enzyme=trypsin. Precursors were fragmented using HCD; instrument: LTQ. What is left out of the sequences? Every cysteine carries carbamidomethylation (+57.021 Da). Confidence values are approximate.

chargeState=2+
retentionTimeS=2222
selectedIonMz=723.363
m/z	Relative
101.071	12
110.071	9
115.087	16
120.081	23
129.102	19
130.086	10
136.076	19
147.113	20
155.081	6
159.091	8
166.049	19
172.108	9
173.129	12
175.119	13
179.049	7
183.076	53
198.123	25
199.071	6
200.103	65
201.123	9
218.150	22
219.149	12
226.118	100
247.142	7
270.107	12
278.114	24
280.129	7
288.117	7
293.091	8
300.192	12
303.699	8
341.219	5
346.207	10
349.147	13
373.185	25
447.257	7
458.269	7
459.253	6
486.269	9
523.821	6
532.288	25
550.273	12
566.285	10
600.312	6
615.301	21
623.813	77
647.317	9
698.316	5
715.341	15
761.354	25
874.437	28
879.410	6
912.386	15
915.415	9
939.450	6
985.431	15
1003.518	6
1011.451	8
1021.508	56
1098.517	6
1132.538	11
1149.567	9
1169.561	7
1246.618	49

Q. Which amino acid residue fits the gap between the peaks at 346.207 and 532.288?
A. Here the gap is 186.081, a match for tryptophan (W) with its residue mass of 186.079.

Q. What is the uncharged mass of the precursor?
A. (m/z − 1.00728) × 2 = 1444.711 Da.

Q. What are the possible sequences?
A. AQPQFLNDWQAK (secure, 99%)

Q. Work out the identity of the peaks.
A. 226.118: QP internal; 623.813: y10++; 200.103: b2+; 1021.508: y8+; 183.076: b2-NH3+; 1246.618: y10+; 874.437: y7+; 373.185: PQF internal; 761.354: y6+; 198.123: QP-CO internal; 532.288: y4+; 120.081: imm. F; 218.150: y2+; 615.301: y10-NH3++; 147.113: y1+; 129.102: y1-H2O+; 715.341: PQFLND internal; 101.071: imm. Q; 1132.538: y9-NH3+; 566.285: y9-H2O++; 346.207: y3+; 130.086: y1-NH3+; 486.269: PQFL internal; 172.108: a2+; 1149.567: y9+; 647.317: y5+; 201.123: y2-NH3+; 159.091: imm. W; 280.129: b3-NH3+; 600.312: PQFLN internal

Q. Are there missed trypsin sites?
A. Missed cleavages: none.

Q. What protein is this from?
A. Magnesium-protoporphyrin IX monomethyl ester [oxidative] cyclase, chloroplastic (CRD1, Q9M591), residues 269 to 280.